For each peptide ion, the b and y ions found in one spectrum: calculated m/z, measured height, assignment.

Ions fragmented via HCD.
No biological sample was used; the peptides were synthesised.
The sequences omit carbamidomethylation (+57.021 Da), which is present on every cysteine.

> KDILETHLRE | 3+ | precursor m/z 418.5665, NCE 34
148.060 655 y1
244.129 172 b2
277.656 687 y4^2+
304.162 312 y2
328.180 687 y5^2+
357.213 156 b3
392.701 140 y6^2+
417.246 999 y3
449.243 733 y7^2+
470.297 94 b4
505.785 203 y8^2+
553.819 31 b9^2+
554.305 968 y4
563.299 390 y9^2+
599.340 47 b5
655.352 827 y5
784.395 749 y6
897.479 593 y7

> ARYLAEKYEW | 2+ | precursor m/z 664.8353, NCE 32
205.097 250 y1
228.146 80 b2
334.140 70 y2
391.209 40 b3
416.737 30 b7^2+
497.203 30 y3
498.269 380 b8^2+
504.293 160 b4
562.790 639 b9^2+
575.330 290 b5
625.298 90 y4
704.373 889 b6
754.341 20 y5
825.378 30 y6
832.468 999 b7
995.531 350 b8
1124.573 180 b9

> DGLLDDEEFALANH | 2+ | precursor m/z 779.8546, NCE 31
156.077 440 y1
173.056 90 b2
270.120 280 y2
286.140 999 b3
341.157 380 y3
399.224 80 b4
454.241 270 y4
514.251 50 b5
525.278 230 y5
629.278 30 b6
672.346 240 y6
758.320 20 b7
801.389 150 y7
887.363 20 b8
930.432 100 y8
1045.458 180 y9
1160.485 450 y10
1273.570 200 y11

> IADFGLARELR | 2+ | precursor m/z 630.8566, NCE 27
175.119 120 y1
185.128 30 b2
288.203 450 y2
300.155 50 b3
407.748 20 y7^2+
417.246 10 y3
481.283 999 y8^2+
504.245 10 b5
538.796 70 y9^2+
574.315 20 y10^2+
973.510 340 b9
1086.594 70 b10

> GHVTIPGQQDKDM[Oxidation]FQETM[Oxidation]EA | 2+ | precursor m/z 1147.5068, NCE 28
195.088 589 b2
294.156 714 b3
366.133 125 y3
395.204 820 b4
467.181 178 y4
508.288 999 b5
596.223 71 y5
724.282 54 y6
790.421 71 b8
849.899 36 b15^2+
893.867 107 y15^2+
914.420 71 b16^2+
918.479 54 b9
950.409 36 y16^2+
964.944 107 b17^2+
1018.386 54 y8
1033.506 36 b10
1038.462 161 b18^2+
1102.983 250 b19^2+
1161.601 54 b11
1261.508 89 y10
1276.628 54 b12
1423.663 36 b13
1570.732 54 b14
1698.790 54 b15
1786.726 571 y15

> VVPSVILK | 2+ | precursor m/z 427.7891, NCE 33
147.113 210 y1
199.144 290 b2
260.197 260 y2
328.721 719 y6^2+
373.281 250 y3
472.349 140 y4
559.381 380 y5
656.434 999 y6
755.503 10 y7

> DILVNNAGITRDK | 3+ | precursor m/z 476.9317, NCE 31
147.113 494 y1
229.118 529 b2
262.140 47 y2
342.202 129 b3
380.719 24 y7^2+
418.241 35 y3
437.741 106 y8^2+
494.762 494 y9^2+
519.289 176 y4
544.296 576 y10^2+
600.838 999 y11^2+
632.373 59 y5
657.380 24 y12^2+
689.394 482 y6
760.431 188 y7
874.474 153 y8
988.517 235 y9
1087.585 24 y10

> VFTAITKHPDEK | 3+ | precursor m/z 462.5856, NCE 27
147.113 40 y1
244.621 10 y4^2+
247.144 200 b2
276.155 220 y2
313.151 30 y5^2+
348.192 30 b3
391.182 20 y3
427.722 60 y7^2+
484.264 170 y8^2+
488.235 210 y4
519.783 210 y9^2+
555.801 40 b10^2+
570.306 999 y10^2+
625.294 130 y5
643.841 490 y11^2+
753.389 60 y6
854.437 170 y7
967.521 60 y8
1038.558 30 y9

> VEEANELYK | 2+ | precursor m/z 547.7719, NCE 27
147.113 60 y1
229.118 539 b2
310.176 100 y2
358.161 50 b3
423.260 50 y3
498.238 20 y8^2+
552.303 40 y4
666.346 90 y5
737.383 250 y6
866.425 999 y7
995.468 360 y8

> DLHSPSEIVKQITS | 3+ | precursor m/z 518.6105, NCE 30
106.050 999 y1
207.098 479 y2
229.118 125 b2
319.151 83 b6^2+
366.177 562 b3
448.240 83 y4
453.209 708 b4
489.748 83 b9^2+
576.335 250 y5
617.825 708 b11^2+
637.294 166 b6
674.367 479 b12^2+
675.404 437 y6
766.337 853 b7
879.421 500 b8
978.489 583 b9
1106.584 208 b10

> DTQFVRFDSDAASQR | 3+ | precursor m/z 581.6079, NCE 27
175.119 120 y1
217.082 150 b2
303.178 30 y2
345.140 80 b3
374.193 20 b6^2+
390.210 160 y3
461.247 200 y4
492.209 70 b4
532.284 200 y5
576.773 300 y10^2+
591.277 30 b5
606.270 40 b10^2+
626.307 450 y11^2+
647.311 60 y6
699.842 999 y12^2+
734.343 110 y7
747.378 40 b6
763.871 649 y13^2+
1009.474 20 b8